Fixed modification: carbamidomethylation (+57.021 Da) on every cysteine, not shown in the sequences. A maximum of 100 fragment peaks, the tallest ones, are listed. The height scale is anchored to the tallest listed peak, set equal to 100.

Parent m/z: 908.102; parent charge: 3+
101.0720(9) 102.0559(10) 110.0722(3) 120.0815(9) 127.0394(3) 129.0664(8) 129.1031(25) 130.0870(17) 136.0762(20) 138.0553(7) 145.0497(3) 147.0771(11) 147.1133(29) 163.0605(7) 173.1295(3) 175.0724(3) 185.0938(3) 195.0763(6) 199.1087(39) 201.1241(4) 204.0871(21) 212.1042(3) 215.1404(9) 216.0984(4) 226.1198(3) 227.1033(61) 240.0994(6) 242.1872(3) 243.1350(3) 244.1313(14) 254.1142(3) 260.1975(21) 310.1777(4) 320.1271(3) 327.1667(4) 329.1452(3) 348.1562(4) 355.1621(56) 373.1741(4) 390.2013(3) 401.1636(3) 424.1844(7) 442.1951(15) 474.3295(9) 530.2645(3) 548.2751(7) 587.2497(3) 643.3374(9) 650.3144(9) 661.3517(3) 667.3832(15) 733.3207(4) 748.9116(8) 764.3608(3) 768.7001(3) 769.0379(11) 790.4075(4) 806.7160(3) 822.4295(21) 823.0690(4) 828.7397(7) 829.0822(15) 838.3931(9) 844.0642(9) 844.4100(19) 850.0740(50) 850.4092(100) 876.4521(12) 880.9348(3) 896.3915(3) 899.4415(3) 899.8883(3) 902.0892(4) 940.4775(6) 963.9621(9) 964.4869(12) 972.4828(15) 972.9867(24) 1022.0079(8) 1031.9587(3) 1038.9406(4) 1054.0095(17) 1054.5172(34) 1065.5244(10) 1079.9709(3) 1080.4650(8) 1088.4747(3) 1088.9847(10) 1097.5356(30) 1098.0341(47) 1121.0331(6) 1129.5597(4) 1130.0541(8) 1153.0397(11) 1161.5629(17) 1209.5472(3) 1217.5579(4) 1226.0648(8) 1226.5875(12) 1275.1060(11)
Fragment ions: y_1 +K = 147.1133; y_2 +L = 260.1975; y_4 +TI = 474.3295; y_12²⁺ = 667.3832; y_13²⁺ +Y = 748.9116; y_14²⁺ +M(ox) = 822.4295; y_17²⁺ +QGD = 972.4828; y_18²⁺ +Y = 1054.0095; y_19²⁺ +S = 1097.5356; y_20²⁺ +Q = 1161.5629; y_22³⁺ +PE = 850.0740; b_2 +SS = 175.0724; b_4 +PE = 401.1636; y_1-H2O = 129.1031; y_1-NH3 = 130.0870; y_2-H2O = 242.1872; y_16-H2O²⁺ = 899.4415; y_17-CH4SO²⁺ = 940.4775; y_17-NH3²⁺ = 963.9621; y_20-CH4SO²⁺ = 1129.5597; y_20-NH3²⁺ = 1153.0397; y_21-NH3²⁺ = 1217.5579; b_3-H2O = 254.1142; a_2 = 147.0771; a_3 = 244.1313; a_4 = 373.1741; parent-H2O³⁺ = 902.0892; PEQ internal = 355.1621; SPEQ internal = 442.1951; PEQSYQ internal = 733.3207; Imm-Q = 101.0720; Imm-E = 102.0559; Imm-Y = 136.0762; y_22³⁺ isotope = 850.4092; y_17²⁺ isotope = 972.9867; y_18²⁺ isotope = 1054.5172; y_19²⁺ isotope = 1098.0341; y_20-CH4SO²⁺ isotope = 1130.0541
Suggested sequence: SSPEQSYQGDM(ox)YPTRGVGYETILK
Est. probability: 99%
Other possibilities: none close
Formula: C118H180N30O42S
Theoretical neutral mass: 2721.2592 Da
Matched intensity: 59%
Measured neutral mass: 2721.284 Da
Order not fixed by the main ion series: P3-E4, Q8-D10, P13-E20, T21-I22

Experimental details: The sample material stems from Homo sapiens. Enzyme: trypsin. Fragmentation mode: HCD.